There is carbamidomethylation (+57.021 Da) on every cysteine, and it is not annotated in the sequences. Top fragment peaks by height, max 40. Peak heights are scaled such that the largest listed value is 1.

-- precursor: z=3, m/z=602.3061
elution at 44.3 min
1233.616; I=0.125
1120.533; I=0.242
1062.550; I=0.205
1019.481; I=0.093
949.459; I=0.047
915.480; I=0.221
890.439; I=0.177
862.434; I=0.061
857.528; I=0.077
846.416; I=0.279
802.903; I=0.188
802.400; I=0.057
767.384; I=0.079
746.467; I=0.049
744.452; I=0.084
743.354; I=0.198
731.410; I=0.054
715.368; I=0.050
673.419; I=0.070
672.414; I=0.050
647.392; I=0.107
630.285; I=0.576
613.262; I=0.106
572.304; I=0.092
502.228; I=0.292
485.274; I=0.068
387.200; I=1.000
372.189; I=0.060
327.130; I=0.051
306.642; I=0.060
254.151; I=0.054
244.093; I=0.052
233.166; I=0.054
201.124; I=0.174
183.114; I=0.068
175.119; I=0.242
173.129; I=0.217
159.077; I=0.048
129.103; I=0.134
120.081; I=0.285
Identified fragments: 175.119 = y1 +R, 387.200 = y3 +PD, 502.228 = y4 +D, 630.285 = y5 +Q, 372.189 = y6^2+ +L, 890.439 = y7 +F, 1019.481 = y8 +E, 1120.533 = y9 +T, 1233.616 = y10 +L, 767.384 = y13^2+ +GDK, 802.903 = y14^2+ +A, 846.416 = y15^2+ +S, 201.124 = b2 +LS, 572.304 = b6, 915.480 = b9 +LTE, 1062.550 = b10 +F, 613.262 = y5-17, 306.642 = y5-18^2+, 183.114 = b2-18, 254.151 = b3-18, 173.129 = a2, 159.077 = internal SA, 244.093 = internal QD, 120.081 = immonium F
Likeliest peptide: LSAGDKLTEFLQDPDR (0.99)
Molecular formula: C78H125N21O28
Monoisotopic mass: 1803.9003 Da
Mass error: -2.1 ppm
Bonds covered: 12 of 15
Protein match: Galactosylceramide sulfotransferase (GAL3ST1, Q99999)
Protein positions: 187-202
Taxon: Homo sapiens
Precursor neutral mass: 1803.896 Da
Residues the ladder does not order: G4-K6, P14-D15

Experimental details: Material from Homo sapiens was analysed. Protease used: trypsin. For these spectra the fragmentation method was HCD.